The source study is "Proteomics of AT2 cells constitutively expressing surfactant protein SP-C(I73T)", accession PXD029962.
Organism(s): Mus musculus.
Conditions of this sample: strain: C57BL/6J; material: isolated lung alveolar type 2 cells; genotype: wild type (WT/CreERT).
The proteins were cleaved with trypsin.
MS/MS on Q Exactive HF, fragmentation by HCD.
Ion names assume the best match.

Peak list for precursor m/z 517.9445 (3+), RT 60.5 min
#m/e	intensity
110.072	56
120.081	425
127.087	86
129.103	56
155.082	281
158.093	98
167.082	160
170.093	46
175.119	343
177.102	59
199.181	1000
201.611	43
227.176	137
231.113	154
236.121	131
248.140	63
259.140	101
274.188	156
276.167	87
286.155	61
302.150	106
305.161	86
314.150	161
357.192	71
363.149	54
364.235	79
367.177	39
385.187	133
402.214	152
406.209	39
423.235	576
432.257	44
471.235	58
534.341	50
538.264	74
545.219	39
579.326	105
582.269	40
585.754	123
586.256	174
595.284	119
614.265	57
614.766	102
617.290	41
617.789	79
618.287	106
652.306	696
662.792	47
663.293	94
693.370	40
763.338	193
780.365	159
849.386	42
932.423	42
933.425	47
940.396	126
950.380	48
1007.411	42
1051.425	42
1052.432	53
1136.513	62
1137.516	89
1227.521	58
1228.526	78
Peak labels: 110.072 -> immonium H | 158.093 -> y1-NH3 | 175.119 -> y1 | 199.181 -> a2 | 227.176 -> b2 | 274.188 -> y2 | 364.235 -> b3 | 534.341 -> b5 | 618.287 -> y5
Match: LLHVAVSDVNDDVR, good
Precursor mass error: +4.1 ppm | Explained intensity: 25% | Bond coverage: 6 of 13 | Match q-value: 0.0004 | Source protein: 26S proteasome non-ATPase regulatory subunit 1 (Psmd1, Q3TXS7) | Position in protein: 602-615 | Residues whose order the peaks leave open: V4-A5, V6-V9, N10-D12